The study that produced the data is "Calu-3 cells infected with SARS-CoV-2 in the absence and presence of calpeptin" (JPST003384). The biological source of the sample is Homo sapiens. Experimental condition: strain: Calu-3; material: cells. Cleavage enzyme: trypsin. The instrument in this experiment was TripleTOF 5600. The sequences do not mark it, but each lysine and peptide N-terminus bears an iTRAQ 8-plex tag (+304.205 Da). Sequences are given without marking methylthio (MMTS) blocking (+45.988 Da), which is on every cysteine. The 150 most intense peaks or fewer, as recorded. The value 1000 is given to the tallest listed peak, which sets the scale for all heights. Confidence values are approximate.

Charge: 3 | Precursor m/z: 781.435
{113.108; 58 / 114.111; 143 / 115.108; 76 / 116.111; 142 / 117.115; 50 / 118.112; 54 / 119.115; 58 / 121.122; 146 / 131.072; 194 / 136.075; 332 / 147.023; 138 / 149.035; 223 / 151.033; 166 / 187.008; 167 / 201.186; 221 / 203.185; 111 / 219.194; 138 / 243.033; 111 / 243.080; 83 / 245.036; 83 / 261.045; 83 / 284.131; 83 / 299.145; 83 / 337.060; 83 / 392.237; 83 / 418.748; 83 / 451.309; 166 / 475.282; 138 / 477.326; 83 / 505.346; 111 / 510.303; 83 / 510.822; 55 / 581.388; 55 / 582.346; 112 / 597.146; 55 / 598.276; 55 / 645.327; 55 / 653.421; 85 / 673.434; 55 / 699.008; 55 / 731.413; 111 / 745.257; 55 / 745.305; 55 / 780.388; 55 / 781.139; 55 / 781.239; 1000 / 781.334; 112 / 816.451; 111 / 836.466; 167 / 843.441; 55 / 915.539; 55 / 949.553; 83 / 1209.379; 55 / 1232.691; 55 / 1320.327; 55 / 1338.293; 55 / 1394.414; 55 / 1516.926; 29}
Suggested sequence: SIPAYLAETLYYAMK
Reliability: 60%
Alternative assignments: none of these, 40%
Measured neutral mass: 2341.283 Da
Assigned peaks:
y4	816.451
b5	836.466
b6 +L	949.553
b9-H2O	1232.691
a2	477.326
immonium Y	136.075
reporter	113.108
reporter	114.111
reporter	115.108
reporter	116.111
reporter	117.115
reporter	118.112
reporter	119.115
reporter	121.122